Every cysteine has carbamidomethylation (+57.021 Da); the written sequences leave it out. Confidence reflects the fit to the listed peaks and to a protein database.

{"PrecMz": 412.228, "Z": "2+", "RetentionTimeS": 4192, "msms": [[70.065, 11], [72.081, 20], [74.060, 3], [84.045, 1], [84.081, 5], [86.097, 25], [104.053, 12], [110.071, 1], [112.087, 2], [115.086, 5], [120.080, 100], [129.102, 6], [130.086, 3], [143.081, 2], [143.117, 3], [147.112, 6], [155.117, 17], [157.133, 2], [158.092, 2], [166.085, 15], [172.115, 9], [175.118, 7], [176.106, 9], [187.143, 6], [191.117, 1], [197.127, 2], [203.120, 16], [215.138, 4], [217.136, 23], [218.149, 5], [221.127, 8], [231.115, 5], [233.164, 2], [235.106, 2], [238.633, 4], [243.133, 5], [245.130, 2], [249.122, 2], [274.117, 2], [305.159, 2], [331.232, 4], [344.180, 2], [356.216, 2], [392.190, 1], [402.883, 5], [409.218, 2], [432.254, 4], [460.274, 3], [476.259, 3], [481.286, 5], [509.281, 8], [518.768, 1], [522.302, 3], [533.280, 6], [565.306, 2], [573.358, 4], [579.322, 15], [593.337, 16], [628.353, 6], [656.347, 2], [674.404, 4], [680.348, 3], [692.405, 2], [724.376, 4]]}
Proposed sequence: VMALSFR, secure, 99%
Monoisotopic mass: 822.4422 Da; Intensity explained: 47%; Bonds covered: 5 of 6; Protein: GTPase activating protein (SH3 domain) binding protein 1 (G3BP1, A0A671US19); Location: 65-71; Protein's organism: Sparus aurata; Neutral mass: 822.441 Da; Order not fixed by the main ion series: S5-F6
Ions assigned: imm F at 120.080; imm L/I at 86.097; imm V at 72.081; y5 at 593.337; a2 at 203.120; imm M at 104.053; y1 at 175.118; b2 at 231.115; y6 at 724.376; y4 at 522.302; y1-NH3 at 158.092; y3 at 409.218; internal-SF at 235.106; imm R-NH3 at 112.087; y2-NH3 at 305.159; y3-NH3 at 392.190

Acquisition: The specimen is from Sparus aurata. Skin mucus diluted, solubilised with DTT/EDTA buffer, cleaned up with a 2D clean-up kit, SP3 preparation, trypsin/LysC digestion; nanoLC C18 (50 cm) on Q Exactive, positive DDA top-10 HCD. Sample details: material: skin mucus; treatment: hypoxia. The protein sample was treated with trypsin for digestion. For these measurements the instrument was Q Exactive.